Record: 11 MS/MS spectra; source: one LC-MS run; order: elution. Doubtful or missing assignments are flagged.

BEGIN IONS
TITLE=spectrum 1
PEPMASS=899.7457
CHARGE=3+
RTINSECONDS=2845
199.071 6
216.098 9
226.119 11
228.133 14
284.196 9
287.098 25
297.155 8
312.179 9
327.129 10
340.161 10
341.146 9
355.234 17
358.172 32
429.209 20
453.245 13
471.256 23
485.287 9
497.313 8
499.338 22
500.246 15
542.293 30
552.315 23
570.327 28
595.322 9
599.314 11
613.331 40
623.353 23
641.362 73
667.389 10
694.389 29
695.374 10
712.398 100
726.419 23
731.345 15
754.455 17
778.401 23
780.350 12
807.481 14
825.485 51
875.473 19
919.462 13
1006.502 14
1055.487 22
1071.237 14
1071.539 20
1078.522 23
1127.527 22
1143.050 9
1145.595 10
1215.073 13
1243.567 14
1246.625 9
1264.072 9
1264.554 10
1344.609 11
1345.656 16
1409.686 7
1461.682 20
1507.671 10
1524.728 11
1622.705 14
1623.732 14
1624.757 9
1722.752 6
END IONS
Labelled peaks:
| m/z | ion |
|---|---|
| 499.338 | y4+ |
| 1055.487 | y10+ |
| 1243.567 | y12+ +ST |
| 1344.609 | y13+ +T |
| 1507.671 | y14+ +Y |
| 1622.705 | y15+ +D |
| 1127.527 | y22++ |
| 1264.072 | y25++ +GSE |
| 228.133 | b3+ +VAG |
| 1145.595 | y12-H3PO4+ |
| 1246.625 | y13-H3PO4+ |
| 1409.686 | y14-H3PO4+ |
| 1524.728 | y15-H3PO4+ |
| 919.462 | y18-H3PO4++ |
| 1006.502 | y20-H3PO4++ |
| 1078.522 | y22-H3PO4++ |
| 1143.050 | y23-H3PO4++ |
| 1215.073 | y25-H3PO4++ |
| 297.155 | b4-H2O+ |
| 1624.757 | b17-H2O+ |
| 216.098 | int AGS |
Best match: VAGSEGSSSTLVDYTSTSSTGGS(ph)PVRK, probability 65% / VAGSEGSSSTLVDYTSTSS(ph)TGGSPVRK, probability 10% / VAGSEGSSSTLVDYTSTS(ph)STGGSPVRK, probability 5% / VAGSEGSSSTLVDYTSTSST(ph)GGSPVRK, probability 5%
The site of the modification is ambiguous.
Precursor neutral mass: 2696.215 Da

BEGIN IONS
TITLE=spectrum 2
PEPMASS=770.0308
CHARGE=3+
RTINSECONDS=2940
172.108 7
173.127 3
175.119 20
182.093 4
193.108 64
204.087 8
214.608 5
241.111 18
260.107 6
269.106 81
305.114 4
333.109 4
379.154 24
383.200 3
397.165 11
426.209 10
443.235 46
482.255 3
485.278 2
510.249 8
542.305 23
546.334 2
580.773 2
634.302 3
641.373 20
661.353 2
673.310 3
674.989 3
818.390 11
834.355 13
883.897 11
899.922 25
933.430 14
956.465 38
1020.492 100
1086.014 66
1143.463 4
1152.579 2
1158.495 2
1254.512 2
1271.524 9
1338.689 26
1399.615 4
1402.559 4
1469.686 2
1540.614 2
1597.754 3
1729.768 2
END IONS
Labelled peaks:
| m/z | ion |
|---|---|
| 175.119 | y1+ +R |
| 818.390 | y14++ |
| 899.922 | y15++ +Y |
| 956.465 | y16++ +L |
| 1020.492 | y17++ +Q |
| 1086.014 | y18++ +M |
| 269.106 | b2+ +HM |
| 397.165 | b3+ +Q |
| 510.249 | b4+ +L |
| 673.310 | b5+ +Y |
| 379.154 | b3-H2O+ |
| 241.111 | a2+ |
| 482.255 | a4+ |
| 260.107 | int MQ |
Best match: HMQLYCD(-h2o)RYLCDKVVP(ox)GNR, probability 40%
Precursor neutral mass: 2307.071 Da

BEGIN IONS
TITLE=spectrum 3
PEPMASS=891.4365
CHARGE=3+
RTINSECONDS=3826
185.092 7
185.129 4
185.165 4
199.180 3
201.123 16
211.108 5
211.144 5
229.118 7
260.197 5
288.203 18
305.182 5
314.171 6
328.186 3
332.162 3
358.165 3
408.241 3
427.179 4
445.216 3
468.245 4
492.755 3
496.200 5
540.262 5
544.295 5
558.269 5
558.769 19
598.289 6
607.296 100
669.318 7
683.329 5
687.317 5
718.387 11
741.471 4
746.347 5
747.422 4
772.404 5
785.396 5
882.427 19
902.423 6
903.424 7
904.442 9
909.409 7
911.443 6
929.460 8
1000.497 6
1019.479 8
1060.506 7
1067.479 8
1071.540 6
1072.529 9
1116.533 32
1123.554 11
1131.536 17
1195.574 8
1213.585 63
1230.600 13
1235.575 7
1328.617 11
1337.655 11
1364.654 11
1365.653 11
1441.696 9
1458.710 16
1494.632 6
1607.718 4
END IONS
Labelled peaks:
| m/z | ion |
|---|---|
| 305.182 | y3+ +SAK |
| 468.245 | y4+ +Y |
| 718.387 | y6+ +HL |
| 904.442 | y8+ +AD |
| 1019.479 | y9+ +D |
| 1116.533 | y10+ +P |
| 558.769 | y10++ |
| 1213.585 | y11+ +P |
| 607.296 | y11++ |
| 1328.617 | y12+ +D |
| 1441.696 | y13+ +L |
| 229.118 | b2+ +EV |
| 358.165 | b3+ +E |
| 687.317 | b6+ +SLE |
| 929.460 | b8+ +KN |
| 1060.506 | b9+ +M |
| 1131.536 | b10+ +A |
| 1230.600 | b11+ +V |
| 1458.710 | b13+ +LD |
| 1195.574 | y11-H2O+ |
| 598.289 | y11-H2O++ |
| 211.108 | b2-H2O+ |
| 427.179 | b4-H2O+ |
| 540.262 | b5-H2O+ |
| 911.443 | b8-H2O+ |
| 201.123 | a2+ |
| 328.186 | int VLD |
Best match: EVESLEKNMAVLDPPDADHLYSAK picked at isotope +1, probability 99%
Precursor neutral mass: 2671.288 Da (M+1 peak)

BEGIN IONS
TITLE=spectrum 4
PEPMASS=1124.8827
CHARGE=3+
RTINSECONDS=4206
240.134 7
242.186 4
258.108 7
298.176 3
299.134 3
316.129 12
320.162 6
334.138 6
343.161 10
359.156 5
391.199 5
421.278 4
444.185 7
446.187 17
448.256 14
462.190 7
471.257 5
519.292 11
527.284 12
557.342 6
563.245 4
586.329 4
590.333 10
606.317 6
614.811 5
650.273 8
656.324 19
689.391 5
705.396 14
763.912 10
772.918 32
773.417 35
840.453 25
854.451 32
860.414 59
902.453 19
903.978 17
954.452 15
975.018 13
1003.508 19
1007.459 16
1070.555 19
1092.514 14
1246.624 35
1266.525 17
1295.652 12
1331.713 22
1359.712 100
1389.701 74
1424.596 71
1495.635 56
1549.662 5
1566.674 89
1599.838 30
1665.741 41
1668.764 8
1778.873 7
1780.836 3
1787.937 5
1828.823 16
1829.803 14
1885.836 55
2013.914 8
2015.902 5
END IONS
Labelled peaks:
| m/z | ion |
|---|---|
| 1266.525 | y11+ |
| 1424.596 | y13+ +GT |
| 1495.635 | y14+ +A |
| 1566.674 | y15+ +A |
| 1665.741 | y16+ +V |
| 1828.823 | y17+ +Y |
| 1885.836 | y18+ +G |
| 2013.914 | y19+ +K |
| 1007.459 | y19++ |
| 1092.514 | y21++ +GL |
| 557.342 | b5+ |
| 773.417 | b7+ +SE |
| 902.453 | b8+ +E |
| 1003.508 | b9+ +T |
| 1246.624 | b12+ +VSG |
| 1359.712 | b13+ +L |
| 772.918 | b15++ +KG |
| 854.451 | b16++ +Y |
| 903.978 | b17++ +V |
| 975.018 | b19++ +AA |
| 1549.662 | y15-NH3+ |
| 614.811 | b12-H2O++ |
| 763.912 | b15-H2O++ |
| 1331.713 | a13+ |
| 242.186 | int LK |
| 320.162 | int GYV |
| 391.199 | int GYVA |
| 448.256 | int KGYV |
Best match: TVSLRSEETVSGLKGYVAAGTCLM(ox)QGEEVT(-h2o)CR, probability 10% / TVSLRSEETVSGLKGYVAAGTCLM(ox)QGE(-h2o)EVTCR, probability 10% / TVSLRSEETVSGLKGYVAAGTCLM(ox)QGEE(-h2o)VTCR, probability 10%
The site of the modification is ambiguous.
Precursor neutral mass: 3371.626 Da

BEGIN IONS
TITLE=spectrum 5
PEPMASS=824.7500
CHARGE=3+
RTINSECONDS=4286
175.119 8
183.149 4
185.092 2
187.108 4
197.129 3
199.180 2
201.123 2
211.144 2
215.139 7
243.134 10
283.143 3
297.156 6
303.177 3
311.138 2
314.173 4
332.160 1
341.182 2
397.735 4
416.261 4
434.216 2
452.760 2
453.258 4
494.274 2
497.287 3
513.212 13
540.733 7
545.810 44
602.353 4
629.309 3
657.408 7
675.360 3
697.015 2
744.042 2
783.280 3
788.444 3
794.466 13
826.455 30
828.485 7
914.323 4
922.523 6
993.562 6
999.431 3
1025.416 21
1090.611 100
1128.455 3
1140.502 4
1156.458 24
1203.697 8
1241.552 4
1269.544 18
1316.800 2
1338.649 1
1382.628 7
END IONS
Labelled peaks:
| m/z | ion |
|---|---|
| 175.119 | y1+ +R |
| 303.177 | y2+ +Q |
| 416.261 | y3+ +L |
| 657.408 | y5+ +QL |
| 794.466 | y6+ +H |
| 397.735 | y6++ |
| 922.523 | y7+ +Q |
| 993.562 | y8+ +A |
| 497.287 | y8++ |
| 1090.611 | y9+ +P |
| 545.810 | y9++ |
| 1203.697 | y10+ +I |
| 602.353 | y10++ |
| 744.042 | y20+++ |
| 243.134 | b2+ +IE |
| 314.173 | b3+ +A |
| 1156.458 | b11+ |
| 1269.544 | b12+ +L |
| 1382.628 | b13+ +I |
| 453.258 | y7-NH3++ |
| 215.139 | a2+ |
| 1241.552 | a12+ |
| 183.149 | int IP-CO |
| 211.144 | int IP |
| 297.156 | int PAQ |
| 434.216 | int PAQH |
| 675.360 | int PAQHQL |
Best match: IEAAHCLACD(-h2o)M(ox)LIPAQHQLLQR, probability 45% / IEAAH(ox)CLACD(-h2o)MLIPAQHQLLQR, probability 35%
The site of the modification is ambiguous.
Precursor neutral mass: 2471.228 Da

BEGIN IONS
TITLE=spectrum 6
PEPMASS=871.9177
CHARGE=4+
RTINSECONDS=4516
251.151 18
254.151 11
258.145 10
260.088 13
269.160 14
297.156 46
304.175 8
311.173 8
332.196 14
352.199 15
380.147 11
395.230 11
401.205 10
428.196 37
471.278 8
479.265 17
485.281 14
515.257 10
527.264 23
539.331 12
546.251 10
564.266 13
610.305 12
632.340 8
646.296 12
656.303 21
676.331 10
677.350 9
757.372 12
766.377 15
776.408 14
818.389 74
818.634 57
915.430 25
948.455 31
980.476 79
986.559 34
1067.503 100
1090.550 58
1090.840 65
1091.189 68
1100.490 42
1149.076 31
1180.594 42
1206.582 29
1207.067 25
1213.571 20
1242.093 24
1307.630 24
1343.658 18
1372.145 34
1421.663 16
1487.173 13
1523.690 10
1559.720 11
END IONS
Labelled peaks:
| m/z | ion |
|---|---|
| 332.196 | y3+ +GQK |
| 479.265 | y4+ +F |
| 610.305 | y5+ +M |
| 757.372 | y6+ +F |
| 1100.490 | y9+ +NNN(deam) |
| 1213.571 | y10+ +L |
| 818.389 | y14++ |
| 1149.076 | y20++ |
| 766.377 | y20+++ |
| 1206.582 | y21++ +D |
| 1242.093 | y22++ +A |
| 1307.630 | y23++ +M |
| 1372.145 | y24++ +E |
| 1421.663 | y25++ +V |
| 1487.173 | y26++ +M |
| 258.145 | y2-NH3+ |
| 428.196 | y7-NH3++ |
| 352.199 | b4-H2O+ |
| 297.156 | int PGAA |
| 527.264 | int PGAAMV |
Best match: SKPGAAMVEMADGYAVDRAITHLNNN(deam)FMFGQK, probability 35% / SKPGAAMVEMADGYAVDRAITHLN(deam)NNFMFGQK, probability 30% / SKPGAAMVEMADGYAVDRAITHLNN(deam)NFMFGQK, probability 25%
The site of the modification is ambiguous.
Precursor neutral mass: 3483.642 Da

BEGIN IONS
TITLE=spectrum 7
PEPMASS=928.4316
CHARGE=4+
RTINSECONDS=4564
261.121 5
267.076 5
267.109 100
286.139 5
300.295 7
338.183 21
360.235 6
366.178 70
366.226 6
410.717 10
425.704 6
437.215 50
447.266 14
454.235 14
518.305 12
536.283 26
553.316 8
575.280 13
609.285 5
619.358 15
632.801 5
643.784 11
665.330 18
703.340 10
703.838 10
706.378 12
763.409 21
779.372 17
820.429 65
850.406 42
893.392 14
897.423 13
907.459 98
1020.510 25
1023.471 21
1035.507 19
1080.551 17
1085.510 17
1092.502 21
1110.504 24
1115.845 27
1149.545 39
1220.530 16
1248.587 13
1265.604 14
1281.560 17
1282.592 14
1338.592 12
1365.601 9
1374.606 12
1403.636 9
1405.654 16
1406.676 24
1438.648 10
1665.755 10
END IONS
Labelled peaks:
| m/z | ion |
|---|---|
| 360.235 | y3+ +KGR |
| 447.266 | y4+ +S |
| 518.305 | y5+ +A |
| 619.358 | y6+ +T |
| 706.378 | y7+ +S |
| 763.409 | y8+ +G |
| 820.429 | y9+ +G |
| 410.717 | y9++ |
| 907.459 | y10+ +S |
| 454.235 | y10++ |
| 1035.507 | y11+ +Q |
| 1149.545 | y12+ +N |
| 575.280 | y12++ |
| 632.801 | y13++ +D |
| 1438.648 | y15+ +SS |
| 1665.755 | y17+ +LN |
| 643.784 | b12++ |
| 1023.471 | b19++ |
| 1281.560 | b24++ |
| 1338.592 | b25++ +N |
| 286.139 | int GLD |
Best match: S(ph)HVAVENALGLDQQFAGLDLNSSDNQSGGSTASKGR, probability 80%
Precursor neutral mass: 3709.697 Da

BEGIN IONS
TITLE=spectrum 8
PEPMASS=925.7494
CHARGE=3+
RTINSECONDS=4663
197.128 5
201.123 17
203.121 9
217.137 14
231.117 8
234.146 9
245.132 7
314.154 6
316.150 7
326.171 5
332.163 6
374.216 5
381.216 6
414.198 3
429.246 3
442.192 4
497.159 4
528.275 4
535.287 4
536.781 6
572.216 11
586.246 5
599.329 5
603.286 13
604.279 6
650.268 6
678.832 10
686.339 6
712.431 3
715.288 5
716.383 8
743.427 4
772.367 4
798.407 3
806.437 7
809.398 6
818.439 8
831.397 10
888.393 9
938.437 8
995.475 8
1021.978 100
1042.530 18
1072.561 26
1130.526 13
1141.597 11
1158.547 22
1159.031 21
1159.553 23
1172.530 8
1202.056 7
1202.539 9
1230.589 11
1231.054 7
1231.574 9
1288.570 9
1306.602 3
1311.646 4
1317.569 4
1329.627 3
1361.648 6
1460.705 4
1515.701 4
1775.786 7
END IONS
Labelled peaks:
| m/z | ion |
|---|---|
| 234.146 | y2+ +SK |
| 381.216 | y3+ +F |
| 528.275 | y4+ +F |
| 599.329 | y5+ +A |
| 1042.530 | y9+ |
| 1141.597 | y10+ +V |
| 1775.786 | y16+ |
| 888.393 | y16++ |
| 1021.978 | y19++ +PAV |
| 1158.547 | y22++ +GSE |
| 1202.056 | y23++ +S |
| 201.123 | b2+ +SL |
| 316.150 | b3+ +D |
| 772.367 | y14-H2O++ |
| 442.192 | b5-H2O+ |
| 586.246 | b7-H2O+ |
| 715.288 | b8-H2O+ |
Best match: SLDGSGSEPAVCE(-h2o)M(ox)CGIVGTREAFFSK, probability 30%
Precursor neutral mass: 2774.226 Da

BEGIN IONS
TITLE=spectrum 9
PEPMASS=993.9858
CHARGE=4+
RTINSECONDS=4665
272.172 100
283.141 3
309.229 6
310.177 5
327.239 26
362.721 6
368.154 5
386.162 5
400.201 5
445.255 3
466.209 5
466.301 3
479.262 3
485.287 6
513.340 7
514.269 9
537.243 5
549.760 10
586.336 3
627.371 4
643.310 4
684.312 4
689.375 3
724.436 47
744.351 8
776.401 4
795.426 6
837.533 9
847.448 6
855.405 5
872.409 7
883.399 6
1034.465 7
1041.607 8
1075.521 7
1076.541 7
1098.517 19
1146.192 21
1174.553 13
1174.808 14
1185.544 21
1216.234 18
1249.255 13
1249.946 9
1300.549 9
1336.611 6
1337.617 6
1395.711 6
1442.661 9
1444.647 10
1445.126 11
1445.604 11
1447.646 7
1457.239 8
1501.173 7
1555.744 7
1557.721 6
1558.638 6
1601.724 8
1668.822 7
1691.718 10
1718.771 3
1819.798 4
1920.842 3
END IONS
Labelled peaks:
| m/z | ion |
|---|---|
| 310.177 | y2+ +YK |
| 514.269 | y4+ +GF |
| 643.310 | y5+ +E |
| 744.351 | y6+ +T |
| 872.409 | y7+ +Q |
| 1098.517 | y9+ +PE |
| 549.760 | y9++ |
| 1185.544 | y10+ +S |
| 1300.549 | y11+ +D |
| 1447.646 | y12+ +F |
| 1691.718 | y14+ +DE |
| 1819.798 | y15+ +K |
| 1920.842 | y16+ +T |
| 1034.465 | y17++ +F |
| 1336.611 | y23++ |
| 1444.647 | y25++ +SE |
| 1501.173 | y26++ +L |
| 1557.721 | y27++ +I |
| 327.239 | b3+ +VKV |
| 795.426 | b15++ |
| 855.405 | y7-NH3+ |
| 309.229 | b3-H2O+ |
| 445.255 | int PLPH |
Best match: VKVPLPHSILSESSDVCLFTKDEFDSPEQTEGFYK picked at isotope +1, probability 99%
Precursor neutral mass: 3971.914 Da (M+1 peak)

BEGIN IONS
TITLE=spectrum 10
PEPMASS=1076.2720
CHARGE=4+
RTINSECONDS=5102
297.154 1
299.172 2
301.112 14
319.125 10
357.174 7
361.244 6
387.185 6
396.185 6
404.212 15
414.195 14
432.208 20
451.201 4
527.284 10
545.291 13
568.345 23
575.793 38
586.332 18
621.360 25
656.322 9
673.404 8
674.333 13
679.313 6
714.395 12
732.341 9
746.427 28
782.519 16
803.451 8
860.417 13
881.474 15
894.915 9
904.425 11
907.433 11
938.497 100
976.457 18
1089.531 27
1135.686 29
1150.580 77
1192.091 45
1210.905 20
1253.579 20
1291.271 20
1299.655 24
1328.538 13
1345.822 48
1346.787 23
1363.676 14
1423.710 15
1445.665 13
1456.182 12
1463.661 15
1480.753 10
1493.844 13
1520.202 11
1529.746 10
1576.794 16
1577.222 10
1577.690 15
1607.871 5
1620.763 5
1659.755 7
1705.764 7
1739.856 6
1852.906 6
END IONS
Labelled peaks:
| m/z | ion |
|---|---|
| 361.244 | y3+ +TLK |
| 621.360 | y5+ +PY |
| 881.474 | y7+ +PY |
| 938.497 | y8+ +G |
| 1150.580 | y10+ +PN(deam) |
| 575.793 | y10++ |
| 976.457 | y16++ |
| 1192.091 | y20++ |
| 1363.676 | y23++ +ETL |
| 319.125 | b4+ |
| 432.208 | b5+ +L |
| 545.291 | b6+ +L |
| 674.333 | b7+ +E |
| 860.417 | b8+ +W |
| 1463.661 | b14+ |
| 732.341 | b14++ |
| 301.112 | b4-H2O+ |
| 414.195 | b5-H2O+ |
| 527.284 | b6-H2O+ |
| 656.322 | b7-H2O+ |
| 1445.665 | b14-H2O+ |
| 894.915 | b17-H2O++ |
| 404.212 | a5+ |
| 387.185 | int SDAL |
Best match: SSSGLLEWDSKSDALETLGFLNHYQMKNPN(deam)GPYPYTLK, probability 90%
Precursor neutral mass: 4301.059 Da

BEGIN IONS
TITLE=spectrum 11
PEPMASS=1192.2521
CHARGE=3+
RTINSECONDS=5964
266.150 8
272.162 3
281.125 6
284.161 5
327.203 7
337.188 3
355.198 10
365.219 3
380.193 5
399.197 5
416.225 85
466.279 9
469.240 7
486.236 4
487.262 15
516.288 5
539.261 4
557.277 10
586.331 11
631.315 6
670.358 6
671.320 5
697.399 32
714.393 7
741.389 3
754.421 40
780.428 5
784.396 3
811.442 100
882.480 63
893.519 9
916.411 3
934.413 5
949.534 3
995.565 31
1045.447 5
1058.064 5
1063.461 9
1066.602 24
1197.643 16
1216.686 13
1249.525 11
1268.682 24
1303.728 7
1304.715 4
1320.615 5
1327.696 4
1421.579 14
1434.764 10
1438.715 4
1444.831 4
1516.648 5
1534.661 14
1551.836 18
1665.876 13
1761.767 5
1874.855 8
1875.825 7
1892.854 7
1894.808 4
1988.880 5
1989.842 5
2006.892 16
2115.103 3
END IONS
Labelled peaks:
| m/z | ion |
|---|---|
| 416.225 | y4+ |
| 487.262 | y5+ +A |
| 697.399 | y7+ +PL |
| 754.421 | y8+ +G |
| 811.442 | y9+ +G |
| 882.480 | y10+ +A |
| 995.565 | y11+ +I |
| 1066.602 | y12+ +A |
| 1197.643 | y13+ +M |
| 1268.682 | y14+ +A |
| 272.162 | b3+ +LAS |
| 516.288 | b5+ +ML |
| 631.315 | b6+ +D |
| 934.413 | b9+ +SDT |
| 1063.461 | b10+ +E |
| 1249.525 | b12+ +GE |
| 1421.579 | b14+ +GD |
| 1534.661 | b15+ +I |
| 1892.854 | b19+ |
| 2006.892 | b20+ +N |
| 399.197 | y4-NH3+ |
| 916.411 | b9-H2O+ |
| 1045.447 | b10-H2O+ |
| 1516.648 | b15-H2O+ |
| 1761.767 | b18-H2O+ |
| 1988.880 | b20-H2O+ |
Best match: LASMLDSDTEGEGDIGSTINP(ox)SVAMAIAGGPLAPGSR picked at isotope +1, probability 90%
Precursor neutral mass: 3573.734 Da (M+1 peak)

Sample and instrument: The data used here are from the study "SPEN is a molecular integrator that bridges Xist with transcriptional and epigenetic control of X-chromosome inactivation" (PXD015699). The sample derives from Mus musculus. The digestion used trypsin. Data were collected with HCD fragmentation on Q Exactive HF-X.